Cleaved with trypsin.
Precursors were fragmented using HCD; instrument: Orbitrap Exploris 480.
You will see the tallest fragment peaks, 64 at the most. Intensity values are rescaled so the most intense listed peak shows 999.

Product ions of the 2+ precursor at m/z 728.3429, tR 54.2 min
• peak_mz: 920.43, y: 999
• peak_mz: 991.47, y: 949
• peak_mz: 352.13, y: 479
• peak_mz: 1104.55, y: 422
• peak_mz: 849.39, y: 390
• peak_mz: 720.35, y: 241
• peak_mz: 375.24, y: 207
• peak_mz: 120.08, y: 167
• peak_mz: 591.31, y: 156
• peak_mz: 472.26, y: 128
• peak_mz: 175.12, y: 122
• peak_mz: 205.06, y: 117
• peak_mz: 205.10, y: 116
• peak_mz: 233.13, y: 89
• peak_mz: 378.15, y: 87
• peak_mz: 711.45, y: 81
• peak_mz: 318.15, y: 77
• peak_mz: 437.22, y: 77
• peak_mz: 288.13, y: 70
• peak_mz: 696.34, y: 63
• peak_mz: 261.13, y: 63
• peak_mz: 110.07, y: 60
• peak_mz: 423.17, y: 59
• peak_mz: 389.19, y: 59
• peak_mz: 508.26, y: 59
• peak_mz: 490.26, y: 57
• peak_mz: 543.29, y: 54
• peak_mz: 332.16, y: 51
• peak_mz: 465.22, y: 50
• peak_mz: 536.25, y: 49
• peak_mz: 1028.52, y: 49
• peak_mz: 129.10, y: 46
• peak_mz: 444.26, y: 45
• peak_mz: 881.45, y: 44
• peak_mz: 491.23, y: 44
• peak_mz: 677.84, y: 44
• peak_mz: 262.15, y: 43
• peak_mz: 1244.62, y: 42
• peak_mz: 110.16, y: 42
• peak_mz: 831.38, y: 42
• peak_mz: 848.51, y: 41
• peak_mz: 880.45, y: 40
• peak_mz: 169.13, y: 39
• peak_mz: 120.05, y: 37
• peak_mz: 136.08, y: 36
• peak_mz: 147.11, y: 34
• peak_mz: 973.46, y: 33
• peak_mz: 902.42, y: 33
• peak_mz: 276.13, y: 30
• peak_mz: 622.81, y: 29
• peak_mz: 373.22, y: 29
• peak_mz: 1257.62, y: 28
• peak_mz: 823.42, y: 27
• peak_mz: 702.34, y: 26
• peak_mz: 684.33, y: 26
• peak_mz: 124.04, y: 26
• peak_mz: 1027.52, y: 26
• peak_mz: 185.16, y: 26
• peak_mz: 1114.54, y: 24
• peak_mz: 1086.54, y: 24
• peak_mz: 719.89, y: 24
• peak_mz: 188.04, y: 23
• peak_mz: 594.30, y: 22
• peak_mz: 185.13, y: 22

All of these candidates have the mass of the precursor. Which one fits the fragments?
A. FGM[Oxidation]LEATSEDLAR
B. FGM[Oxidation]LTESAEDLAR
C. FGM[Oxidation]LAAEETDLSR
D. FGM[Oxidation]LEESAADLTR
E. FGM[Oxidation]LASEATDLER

C

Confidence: high, 99%
Annotated peaks:
920.43: y8
991.47: y9
352.13: b3
1104.55: y10
849.39: y7
720.35: y6
375.24: y3
120.08: immonium F
591.31: y5
472.26: y4-H2O
175.12: y1
205.06: internal-GM[Oxidation]
205.10: b2
233.13: internal-M[Oxidation]L-CO
318.15: internal-GM[Oxidation]L
437.22: a4
288.13: b3-CH4SO
696.34: precursor-CH4SO++
261.13: internal-M[Oxidation]L
389.19: internal-GM[Oxidation]LA
508.26: a5
490.26: y4
543.29: b6-CH4SO
332.16: internal-M[Oxidation]LA
465.22: b4
536.25: b5
262.15: y2
1244.62: y12-CH4SO
831.38: y7-H2O
973.46: y9-H2O
902.42: y8-H2O
702.34: y6-H2O
1086.54: y10-H2O
185.13: internal-LA